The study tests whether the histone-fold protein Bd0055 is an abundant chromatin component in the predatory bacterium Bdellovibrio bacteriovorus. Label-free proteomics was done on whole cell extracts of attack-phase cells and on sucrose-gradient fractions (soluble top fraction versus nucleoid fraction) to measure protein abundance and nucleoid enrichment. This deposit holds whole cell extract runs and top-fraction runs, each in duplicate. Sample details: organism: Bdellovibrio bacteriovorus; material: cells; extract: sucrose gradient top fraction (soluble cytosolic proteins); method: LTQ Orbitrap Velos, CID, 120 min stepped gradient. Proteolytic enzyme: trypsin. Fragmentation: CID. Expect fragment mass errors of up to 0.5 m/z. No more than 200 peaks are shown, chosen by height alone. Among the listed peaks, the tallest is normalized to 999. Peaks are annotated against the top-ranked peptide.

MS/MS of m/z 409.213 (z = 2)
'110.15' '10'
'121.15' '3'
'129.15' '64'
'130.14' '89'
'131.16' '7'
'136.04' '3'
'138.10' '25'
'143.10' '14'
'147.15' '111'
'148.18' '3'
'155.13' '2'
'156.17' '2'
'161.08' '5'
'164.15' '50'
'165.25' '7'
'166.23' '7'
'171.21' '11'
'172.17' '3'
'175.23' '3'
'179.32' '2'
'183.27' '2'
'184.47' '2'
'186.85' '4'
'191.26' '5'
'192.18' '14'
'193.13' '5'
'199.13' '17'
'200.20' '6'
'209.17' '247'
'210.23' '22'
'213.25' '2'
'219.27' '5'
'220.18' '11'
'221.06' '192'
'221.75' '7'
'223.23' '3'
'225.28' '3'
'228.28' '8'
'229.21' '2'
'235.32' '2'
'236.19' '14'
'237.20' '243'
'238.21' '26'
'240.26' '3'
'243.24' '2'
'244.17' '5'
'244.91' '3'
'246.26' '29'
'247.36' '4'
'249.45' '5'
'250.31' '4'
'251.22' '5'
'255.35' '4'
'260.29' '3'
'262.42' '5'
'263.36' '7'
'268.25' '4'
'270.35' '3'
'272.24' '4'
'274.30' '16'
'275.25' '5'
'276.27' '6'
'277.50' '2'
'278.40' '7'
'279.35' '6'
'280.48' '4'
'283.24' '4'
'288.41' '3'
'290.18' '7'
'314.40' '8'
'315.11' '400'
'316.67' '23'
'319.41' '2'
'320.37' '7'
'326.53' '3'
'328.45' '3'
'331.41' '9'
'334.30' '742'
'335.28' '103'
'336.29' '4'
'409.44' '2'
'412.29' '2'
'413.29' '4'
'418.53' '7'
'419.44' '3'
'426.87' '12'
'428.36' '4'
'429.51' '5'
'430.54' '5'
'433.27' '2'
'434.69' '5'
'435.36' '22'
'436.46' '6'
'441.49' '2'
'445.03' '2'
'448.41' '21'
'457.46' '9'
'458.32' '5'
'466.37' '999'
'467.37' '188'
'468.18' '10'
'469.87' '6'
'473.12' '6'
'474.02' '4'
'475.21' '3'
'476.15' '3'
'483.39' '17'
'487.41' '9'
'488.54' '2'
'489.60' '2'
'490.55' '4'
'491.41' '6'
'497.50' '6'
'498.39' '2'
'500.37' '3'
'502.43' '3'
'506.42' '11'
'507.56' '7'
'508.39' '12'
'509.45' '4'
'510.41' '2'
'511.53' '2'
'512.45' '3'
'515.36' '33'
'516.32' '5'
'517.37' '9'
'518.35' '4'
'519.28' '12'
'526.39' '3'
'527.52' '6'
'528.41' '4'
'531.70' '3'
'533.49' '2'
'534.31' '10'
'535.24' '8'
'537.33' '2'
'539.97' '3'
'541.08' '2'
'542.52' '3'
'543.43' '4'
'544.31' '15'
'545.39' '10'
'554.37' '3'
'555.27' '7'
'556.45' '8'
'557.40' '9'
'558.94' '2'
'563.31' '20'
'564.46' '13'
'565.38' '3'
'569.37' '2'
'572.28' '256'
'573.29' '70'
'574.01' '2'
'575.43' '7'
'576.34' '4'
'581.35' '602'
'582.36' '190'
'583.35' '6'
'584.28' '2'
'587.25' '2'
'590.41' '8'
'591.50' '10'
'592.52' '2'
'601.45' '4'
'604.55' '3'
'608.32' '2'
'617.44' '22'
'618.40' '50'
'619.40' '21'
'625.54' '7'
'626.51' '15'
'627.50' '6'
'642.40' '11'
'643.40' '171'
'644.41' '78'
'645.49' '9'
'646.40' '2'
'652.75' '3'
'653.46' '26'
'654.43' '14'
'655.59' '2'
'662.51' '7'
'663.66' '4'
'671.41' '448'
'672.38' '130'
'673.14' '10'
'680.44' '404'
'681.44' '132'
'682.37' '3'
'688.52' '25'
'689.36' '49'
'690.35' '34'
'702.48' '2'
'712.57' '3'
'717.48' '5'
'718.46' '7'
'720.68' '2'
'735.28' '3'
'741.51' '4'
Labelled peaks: 129.15 -> y1-H2O, 130.14 -> y1-NH3, 147.15 -> y1, 209.17 -> a2, 237.20 -> b2, 246.26 -> y2, 334.30 -> b3-H2O, 448.41 -> y4-H2O, 466.37 -> y4, 467.37 -> y4 iso1, 515.36 -> b4, 516.32 -> b4 iso1, 563.31 -> y5-H2O, 572.28 -> b5, 573.29 -> b5 iso1, 581.35 -> y5, 582.36 -> y5 iso1, 643.40 -> a6, 653.46 -> b6-H2O, 654.43 -> b6-H2O iso1, 671.41 -> b6, 672.38 -> b6 iso1, 680.44 -> y6, 681.44 -> y6 iso1
Proposed sequence: HVDYGVK - 99%
Formula: C37H56N10O11; Monoisotopic mass: 816.4130 Da; Intensity explained: 72%; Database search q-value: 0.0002; Neutral mass: 816.411 Da; Order not shown by the fragments: none